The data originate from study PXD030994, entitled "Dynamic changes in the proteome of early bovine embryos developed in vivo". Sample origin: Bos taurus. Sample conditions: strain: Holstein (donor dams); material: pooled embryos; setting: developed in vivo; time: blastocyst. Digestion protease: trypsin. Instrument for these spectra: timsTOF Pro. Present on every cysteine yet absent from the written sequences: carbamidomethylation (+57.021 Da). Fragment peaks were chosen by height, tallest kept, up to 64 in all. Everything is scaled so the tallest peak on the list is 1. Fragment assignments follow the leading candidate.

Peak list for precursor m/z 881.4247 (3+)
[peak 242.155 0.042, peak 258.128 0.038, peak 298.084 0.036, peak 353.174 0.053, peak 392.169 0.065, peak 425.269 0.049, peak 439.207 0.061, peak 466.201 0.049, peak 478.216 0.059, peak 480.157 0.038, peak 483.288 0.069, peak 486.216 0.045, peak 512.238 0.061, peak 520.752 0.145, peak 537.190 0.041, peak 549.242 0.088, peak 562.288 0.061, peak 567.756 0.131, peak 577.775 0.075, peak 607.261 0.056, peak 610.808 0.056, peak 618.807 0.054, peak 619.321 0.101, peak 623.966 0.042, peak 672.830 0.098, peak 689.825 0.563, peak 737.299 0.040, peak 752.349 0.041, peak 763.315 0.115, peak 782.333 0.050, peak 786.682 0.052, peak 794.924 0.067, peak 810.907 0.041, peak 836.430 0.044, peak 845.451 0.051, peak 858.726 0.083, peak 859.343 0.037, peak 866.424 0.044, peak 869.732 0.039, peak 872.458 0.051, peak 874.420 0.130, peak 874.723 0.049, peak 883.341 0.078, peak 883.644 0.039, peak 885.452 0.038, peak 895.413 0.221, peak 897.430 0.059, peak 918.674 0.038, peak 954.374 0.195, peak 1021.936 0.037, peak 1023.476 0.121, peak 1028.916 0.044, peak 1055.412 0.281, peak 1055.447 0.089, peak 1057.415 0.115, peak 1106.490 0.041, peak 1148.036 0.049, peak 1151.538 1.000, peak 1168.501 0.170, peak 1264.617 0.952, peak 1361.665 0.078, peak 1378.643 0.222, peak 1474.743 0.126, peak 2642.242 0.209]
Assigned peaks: 1151.538 b10, 1264.617 b11, 689.825 y12²⁺, 1055.412 y9, 1378.643 y12, 895.413 b8, 2642.242 parent, 954.374 y8, 1168.501 y10, 567.756 b10-NH3²⁺, 874.420 y15²⁺, 1474.743 b13, 1023.476 b9, 672.830 b12-NH3²⁺, 549.242 b5-H2O, 883.341 y7, 1361.665 b12, 483.288 int LQQL, 512.238 b9²⁺, 439.207 b8-H2O²⁺, 478.216 y4, 607.261 y5, 782.333 b7, 425.269 int PLLT, 466.201 b4, 836.430 b15-NH3²⁺
Best match: NHDVTNTLQQLPLLTAM[+15.9949]EEESSR
Conf.: high
Other candidates: none found
PTMs: oxidation on M17
Elemental formula: C109H180N32O42S
Calculated monoisotopic mass: 2641.2654 Da
Mass error: -4.9 ppm
Intensity explained: 71%
Protein: BPI fold-containing family B member 1 (BPIFB1, Q8SPF8)
Protein positions: 46-68
Protein's organism: Bos taurus
Neutral mass: 2641.252 Da